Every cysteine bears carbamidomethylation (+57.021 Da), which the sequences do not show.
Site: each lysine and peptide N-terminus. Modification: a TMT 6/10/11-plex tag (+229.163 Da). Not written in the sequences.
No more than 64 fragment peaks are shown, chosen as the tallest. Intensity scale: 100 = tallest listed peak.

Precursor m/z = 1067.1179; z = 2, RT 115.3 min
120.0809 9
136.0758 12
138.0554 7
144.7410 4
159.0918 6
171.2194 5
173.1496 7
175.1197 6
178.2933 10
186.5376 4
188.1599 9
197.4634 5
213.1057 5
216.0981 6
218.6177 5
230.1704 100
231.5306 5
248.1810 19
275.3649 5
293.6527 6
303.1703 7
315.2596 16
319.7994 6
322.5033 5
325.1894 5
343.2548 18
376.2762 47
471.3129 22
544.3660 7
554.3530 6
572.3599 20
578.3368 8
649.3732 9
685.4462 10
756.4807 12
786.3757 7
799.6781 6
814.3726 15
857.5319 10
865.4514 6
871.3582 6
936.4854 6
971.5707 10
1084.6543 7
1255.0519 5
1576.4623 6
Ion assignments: 376.2762 (y1), 578.3368 (y3), 649.3732 (y4), 865.4514 (y6), 936.4854 (y7), 343.2548 (b1), 471.3129 (b2), 572.3599 (b3), 685.4462 (b4), 756.4807 (b5), 857.5319 (b6), 971.5707 (b7), 1084.6543 (b8), 554.3530 (b3-H2O), 315.2596 (a1), 544.3660 (a3), 216.0981 (int. TN), 230.1704 (tag ion)
Top candidate: LQTLATNLLASEASDK (prob. 99%)
Cleavages seen: 13 of 15
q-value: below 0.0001
Protein's organism: Mus musculus
Observed mass: 2132.221 Da
Order not shown by the fragments: S11-E12, S14-D15

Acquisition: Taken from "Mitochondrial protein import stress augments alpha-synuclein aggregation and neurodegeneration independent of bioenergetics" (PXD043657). This sample is of Mus musculus origin. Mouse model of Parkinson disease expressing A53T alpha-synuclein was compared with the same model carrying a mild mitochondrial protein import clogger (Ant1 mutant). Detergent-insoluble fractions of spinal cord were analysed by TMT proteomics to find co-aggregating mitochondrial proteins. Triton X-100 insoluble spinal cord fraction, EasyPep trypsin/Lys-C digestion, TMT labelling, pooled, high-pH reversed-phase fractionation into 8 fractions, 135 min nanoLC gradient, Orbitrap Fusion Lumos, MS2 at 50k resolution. The proteins were cleaved with trypsin. Instrument = Orbitrap Fusion Lumos.